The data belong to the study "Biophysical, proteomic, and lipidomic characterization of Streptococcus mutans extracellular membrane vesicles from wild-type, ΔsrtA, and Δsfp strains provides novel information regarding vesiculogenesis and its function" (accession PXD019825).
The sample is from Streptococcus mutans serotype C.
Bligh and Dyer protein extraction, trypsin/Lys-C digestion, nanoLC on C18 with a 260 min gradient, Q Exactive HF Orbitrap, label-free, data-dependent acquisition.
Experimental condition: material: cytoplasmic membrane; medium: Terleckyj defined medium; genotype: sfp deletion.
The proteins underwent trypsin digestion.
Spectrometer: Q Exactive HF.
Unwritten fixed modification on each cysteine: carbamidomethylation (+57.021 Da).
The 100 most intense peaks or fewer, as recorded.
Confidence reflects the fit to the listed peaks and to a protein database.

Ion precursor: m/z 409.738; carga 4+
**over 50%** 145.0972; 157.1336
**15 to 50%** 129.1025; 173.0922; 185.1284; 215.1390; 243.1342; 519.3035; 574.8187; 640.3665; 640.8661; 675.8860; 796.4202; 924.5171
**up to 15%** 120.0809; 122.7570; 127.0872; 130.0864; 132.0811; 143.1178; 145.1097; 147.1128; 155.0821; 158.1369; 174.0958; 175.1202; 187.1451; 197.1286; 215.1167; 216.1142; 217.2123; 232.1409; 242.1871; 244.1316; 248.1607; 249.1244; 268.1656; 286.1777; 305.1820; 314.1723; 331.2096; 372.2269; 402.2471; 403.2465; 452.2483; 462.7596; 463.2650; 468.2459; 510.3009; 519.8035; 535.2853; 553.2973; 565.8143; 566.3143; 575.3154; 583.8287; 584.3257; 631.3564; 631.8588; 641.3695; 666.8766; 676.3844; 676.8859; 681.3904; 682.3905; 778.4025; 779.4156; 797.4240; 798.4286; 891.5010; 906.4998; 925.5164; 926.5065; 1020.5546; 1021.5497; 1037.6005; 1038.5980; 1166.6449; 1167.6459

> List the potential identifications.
{"AITALEIKDKTFGTK": "confident, 99%"}

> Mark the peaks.
F immonium 120.0809
y1-H2O 129.1025
y1-NH3 130.0864
int(TA-CO) 145.0972
y1 147.1128
int(TA-H2O) 155.0821
a2 157.1336
a2 iso1 158.1369
int(TA) 173.0922
int(TA) iso1 174.0958
b2 185.1284
int(IT-CO) 187.1451
int(IT-H2O) 197.1286
int(IT) 215.1390
int(IK) 242.1871
int(LE) 243.1342
int(KD) 244.1316
y2 248.1607
int(TF) 249.1244
b3-H2O 268.1656
b3 286.1777
y3 305.1820
int(ALE) 314.1723
int(KDK) 372.2269
y4 452.2483
y8^2 462.7596
y8^2 iso1 463.2650
y9-H2O^2 510.3009
y9^2 519.3035
y9^2 iso1 519.8035
y5-H2O 535.2853
y5 553.2973
y10-H2O^2 574.8187
y10-H2O^2 iso1 575.3154
y10^2 583.8287
y10^2 iso1 584.3257
y11-H2O^2 631.3564
y11-H2O^2 iso1 631.8588
y11^2 640.3665
y11^2 iso1 640.8661
y11^2 iso2 641.3695
y12-H2O^2 666.8766
y12^2 675.8860
y12^2 iso1 676.3844
y12^2 iso2 676.8859
y6 681.3904
y6 iso1 682.3905
y7-H2O 778.4025
y7 796.4202
y7 iso1 797.4240
y7 iso2 798.4286
y8-H2O 906.4998
y8 924.5171
y8 iso1 925.5164
y9 1037.6005
y9 iso1 1038.5980
y10 1166.6449
y10 iso1 1167.6459

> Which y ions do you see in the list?
y1, y2, y3, y4, y5, y6, y7, y8, y9, y10, y11 and y12.